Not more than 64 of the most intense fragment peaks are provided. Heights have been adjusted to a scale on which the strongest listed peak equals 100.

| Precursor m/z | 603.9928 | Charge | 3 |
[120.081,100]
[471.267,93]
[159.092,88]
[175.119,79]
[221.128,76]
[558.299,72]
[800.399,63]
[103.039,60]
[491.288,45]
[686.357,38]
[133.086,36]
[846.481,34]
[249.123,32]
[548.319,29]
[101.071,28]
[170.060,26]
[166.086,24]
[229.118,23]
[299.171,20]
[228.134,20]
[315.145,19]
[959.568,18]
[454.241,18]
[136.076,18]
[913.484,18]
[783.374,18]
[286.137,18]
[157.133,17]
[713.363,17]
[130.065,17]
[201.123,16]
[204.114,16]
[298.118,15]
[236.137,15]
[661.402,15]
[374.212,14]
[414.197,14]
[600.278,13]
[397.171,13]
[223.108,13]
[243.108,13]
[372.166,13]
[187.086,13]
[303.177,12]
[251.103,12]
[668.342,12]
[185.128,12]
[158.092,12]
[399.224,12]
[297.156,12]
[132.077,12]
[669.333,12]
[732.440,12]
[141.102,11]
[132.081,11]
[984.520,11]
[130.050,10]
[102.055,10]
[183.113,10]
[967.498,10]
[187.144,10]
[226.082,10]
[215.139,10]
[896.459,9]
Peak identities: 471.27 y4; 159.09 immonium W; 175.12 y1; 558.30 y5; 800.40 y7; 686.36 y6; 101.07 immonium Q; 229.12 internal LD; 299.17 internal QGL; 228.13 internal LN; 315.15 b2; 454.24 y4-17; 913.48 y8; 783.37 y7-17; 286.14 internal GLD; 157.13 internal LA-28; 713.36 b6; 201.12 internal LD-28; 298.12 b2-17; 236.14 y4^2; 374.21 y3; 414.20 internal QGLD; 600.28 b5; 243.11 internal NQ; 372.17 b3; 303.18 y2; 668.34 y6-18; 185.13 internal LA; 158.09 y1-17; 399.22 internal GLDL; 297.16 internal PAQ; 669.33 y6-17; 984.52 y9; 967.50 y9-17; 896.46 y8-17
Assignment: WQGLDLLALNQSPAQR
Probability correct: 99%
Not ruled out: nothing close
PTMs: none; Elemental formula: C80H128N24O24; Precursor mass error: +1.8 ppm; Bond coverage: 13 of 15; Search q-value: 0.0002; Measured neutral mass: 1808.957 Da

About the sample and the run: organism=Synechococcus elongatus PCC 7942 = FACHB-805. Recorded for this sample: strain: PCC 7942; material: isolated thylakoid membranes; genotype: wild type; medium: BG11; treatment: growth light (40 µmol photons m-2 s-1); time: 14 days. Protease used: trypsin. Recorded on Q Exactive.